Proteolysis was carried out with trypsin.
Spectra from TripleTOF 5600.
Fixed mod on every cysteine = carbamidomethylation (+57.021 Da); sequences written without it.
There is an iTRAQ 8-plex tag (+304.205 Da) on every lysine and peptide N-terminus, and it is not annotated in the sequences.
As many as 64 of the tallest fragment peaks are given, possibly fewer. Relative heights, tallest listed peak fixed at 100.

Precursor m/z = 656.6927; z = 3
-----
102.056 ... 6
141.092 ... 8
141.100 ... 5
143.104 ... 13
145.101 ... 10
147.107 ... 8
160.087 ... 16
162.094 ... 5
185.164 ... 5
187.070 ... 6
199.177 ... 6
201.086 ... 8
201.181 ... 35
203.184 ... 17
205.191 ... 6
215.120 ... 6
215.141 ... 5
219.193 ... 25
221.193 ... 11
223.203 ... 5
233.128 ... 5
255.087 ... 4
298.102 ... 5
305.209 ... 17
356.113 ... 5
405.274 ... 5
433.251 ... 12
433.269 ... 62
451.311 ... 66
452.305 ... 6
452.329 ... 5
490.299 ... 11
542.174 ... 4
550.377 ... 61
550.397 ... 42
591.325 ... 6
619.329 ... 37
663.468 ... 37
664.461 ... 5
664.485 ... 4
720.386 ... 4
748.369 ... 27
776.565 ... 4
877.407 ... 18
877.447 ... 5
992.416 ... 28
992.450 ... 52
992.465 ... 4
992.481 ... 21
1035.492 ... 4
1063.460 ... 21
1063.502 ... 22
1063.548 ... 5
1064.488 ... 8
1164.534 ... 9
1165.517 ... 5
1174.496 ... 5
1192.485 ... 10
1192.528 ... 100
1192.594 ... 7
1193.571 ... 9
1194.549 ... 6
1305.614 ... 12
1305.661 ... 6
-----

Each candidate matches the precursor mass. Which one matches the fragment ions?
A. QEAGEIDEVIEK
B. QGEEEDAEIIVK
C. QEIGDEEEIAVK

B; QGEEEDAEIIVK.

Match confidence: 99%
Fragment annotation: y1+ 451.311, y2+ 550.377, y3+ 663.468, y4+ 776.565, b1+ 433.269, b2+ 490.299, b3+ 619.329, b4+ 748.369, b5+ 877.407, b6+ 992.450, b7+ 1063.502, b8+ 1192.528, b9+ 1305.614, b8-H2O+ 1174.496, a1+ 405.274, a7+ 1035.492, a8+ 1164.534, int GE 187.070, int AE 201.086, immonium E 102.056, tag ion 305.209